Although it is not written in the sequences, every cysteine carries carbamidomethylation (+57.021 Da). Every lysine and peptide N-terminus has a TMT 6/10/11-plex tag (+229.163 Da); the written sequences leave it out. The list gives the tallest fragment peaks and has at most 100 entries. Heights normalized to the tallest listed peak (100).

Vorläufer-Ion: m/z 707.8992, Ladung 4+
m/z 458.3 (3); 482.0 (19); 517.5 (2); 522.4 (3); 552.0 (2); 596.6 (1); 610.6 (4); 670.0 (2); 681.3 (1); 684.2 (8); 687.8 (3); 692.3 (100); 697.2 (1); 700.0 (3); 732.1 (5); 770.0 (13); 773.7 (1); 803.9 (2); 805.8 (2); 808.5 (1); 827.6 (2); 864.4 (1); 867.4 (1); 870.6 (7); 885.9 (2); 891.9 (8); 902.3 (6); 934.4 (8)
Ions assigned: 522.4 [y4], 732.1 [y11 2+], 934.4 [y14 2+], 482.0 [b4 2+], 770.0 [b14 3+]
Proposed peptide: LKFDAWFPQKTAADTVM[Oxidation]R
Reliability: 0.99
Alternatives: nothing close
Theoretical neutral mass: 2827.5663 Da
Precursor error: +0.5 ppm
Share of listed intensity explained: 23%
Protein match: Asparagine synthetase [glutamine-hydrolyzing] 2 (ASN2, P49090)
Residues: 528-545
Residues the ladder does not order: L1-D4, A5-F7, P8-D14, T15-R18

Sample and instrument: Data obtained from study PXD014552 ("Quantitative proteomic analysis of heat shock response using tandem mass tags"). Sample organism: Saccharomyces cerevisiae. Sample details: run type: fraction series; method: TMT 2-plex, multinotch SPS-MS3, Orbitrap Fusion; fraction: super-fraction 10. Fragment masses are of low resolution, good to about 0.5 m/z.